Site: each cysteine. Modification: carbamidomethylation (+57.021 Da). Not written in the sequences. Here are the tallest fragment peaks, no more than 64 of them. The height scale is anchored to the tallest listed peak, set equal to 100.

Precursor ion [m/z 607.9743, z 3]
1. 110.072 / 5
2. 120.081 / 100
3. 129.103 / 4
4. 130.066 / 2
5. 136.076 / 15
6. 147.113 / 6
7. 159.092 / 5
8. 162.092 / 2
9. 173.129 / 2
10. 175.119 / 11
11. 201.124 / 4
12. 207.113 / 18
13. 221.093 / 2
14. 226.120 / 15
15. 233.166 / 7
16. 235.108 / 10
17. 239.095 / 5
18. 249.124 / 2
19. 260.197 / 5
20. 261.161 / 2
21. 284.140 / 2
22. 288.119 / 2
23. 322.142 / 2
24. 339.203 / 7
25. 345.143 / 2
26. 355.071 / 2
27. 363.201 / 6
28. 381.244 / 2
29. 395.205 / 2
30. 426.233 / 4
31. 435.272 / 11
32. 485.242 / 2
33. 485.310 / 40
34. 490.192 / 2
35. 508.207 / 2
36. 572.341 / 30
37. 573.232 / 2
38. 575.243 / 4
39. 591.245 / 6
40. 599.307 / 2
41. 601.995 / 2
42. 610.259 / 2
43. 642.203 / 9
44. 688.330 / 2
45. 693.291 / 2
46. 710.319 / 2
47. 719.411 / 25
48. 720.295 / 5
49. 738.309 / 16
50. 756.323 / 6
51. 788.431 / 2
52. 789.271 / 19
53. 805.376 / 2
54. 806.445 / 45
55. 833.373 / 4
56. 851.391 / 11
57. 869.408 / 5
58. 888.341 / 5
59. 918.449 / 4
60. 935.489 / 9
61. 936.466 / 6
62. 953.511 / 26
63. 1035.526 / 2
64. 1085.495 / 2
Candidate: YGTGETFLFSFSPQLK, probability 0.99
Modified residues: none
Monoisotopic mass: 1820.8985 Da
Mass error: +1.4 ppm
Bond coverage: 11 of 15
Species: Homo sapiens
Peaks accounted for:
ion	m/z
y1 +K	147.11
y2 +L	260.20
y4 +PQ	485.31
y5 +S	572.34
y6 +F	719.41
y7 +S	806.45
y8 +F	953.51
b2 +YG	221.09
b3 +T	322.14
b5 +GE	508.21
b7 +TF	756.32
b8 +L	869.41
y1-H2O	129.10
y7-H2O	788.43
b5-H2O	490.19
b6-H2O	591.25
b7-H2O	738.31
b8-H2O	851.39
b10-H2O	1085.50
int(FS-CO)	207.11
int(PQ)	226.12
int(FL-CO)	233.17
int(FS)	235.11
int(TF)	249.12
int(FL)	261.16
int(TGE)	288.12
int(PQL)	339.20
int(GTGE)	345.14
int(SPQL)	426.23
imm(F)	120.08
imm(Y)	136.08

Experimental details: Taxonomy: Homo sapiens. The fragmentation method was HCD.